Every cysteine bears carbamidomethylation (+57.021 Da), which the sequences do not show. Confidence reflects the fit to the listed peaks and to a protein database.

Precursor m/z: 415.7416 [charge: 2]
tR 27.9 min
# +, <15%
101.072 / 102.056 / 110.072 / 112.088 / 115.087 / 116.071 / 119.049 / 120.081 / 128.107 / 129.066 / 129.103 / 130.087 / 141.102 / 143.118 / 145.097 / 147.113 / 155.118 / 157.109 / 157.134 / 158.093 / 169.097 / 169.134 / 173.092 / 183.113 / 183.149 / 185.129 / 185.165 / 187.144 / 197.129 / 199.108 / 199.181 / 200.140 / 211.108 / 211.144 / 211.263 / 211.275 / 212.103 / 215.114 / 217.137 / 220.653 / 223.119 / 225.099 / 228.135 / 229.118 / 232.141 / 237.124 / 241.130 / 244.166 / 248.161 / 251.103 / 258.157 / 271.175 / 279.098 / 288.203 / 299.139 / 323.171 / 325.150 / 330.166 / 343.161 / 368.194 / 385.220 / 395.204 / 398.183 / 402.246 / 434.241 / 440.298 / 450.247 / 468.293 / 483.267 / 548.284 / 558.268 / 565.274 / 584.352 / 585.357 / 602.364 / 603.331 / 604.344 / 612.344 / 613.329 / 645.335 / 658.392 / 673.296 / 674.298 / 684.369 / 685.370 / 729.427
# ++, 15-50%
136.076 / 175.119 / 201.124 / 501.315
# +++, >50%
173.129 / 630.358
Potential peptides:
1. TVEVNLR	high
Modifications: none
Chemical formula: C35H63N11O12
Precursor error: +3.5 ppm
Backbone bonds with an ion: 6 of 6
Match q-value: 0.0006
Precursor neutral mass: 829.469 Da
Peak identities: 175.119: y1, 288.203: y2, 402.246: y3, 501.315: y4, 630.358: y5, 729.427: y6, 201.124: b2, 330.166: b3, 157.109: y1-H2O, 158.093: y1-NH3, 271.175: y2-NH3, 385.220: y3-NH3, 612.344: y5-H2O, 613.329: y5-NH3, 183.113: b2-H2O, 173.129: a2, 200.140: int. NL-CO, 211.108: int. VE-H2O, 228.135: int. NL, 229.118: int. VE, 325.150: int. EVN-H2O, 343.161: int. EVN, 102.056: Imm-E, 112.088: Imm-R-NH3
Probable second peptide in the scan: TRPLTDYYGR/3 at m/z 414.55, with 232.141: y2, 258.157: b2, 395.204: y3, 468.293: b4, 558.268: y4, 673.296: y5, 684.369: b6

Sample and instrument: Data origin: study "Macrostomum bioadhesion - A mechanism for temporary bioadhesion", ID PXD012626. The sample under study is from Macrostomum lignano. The digestion used trypsin. Recorded with HCD fragmentation (instrument: Q Exactive).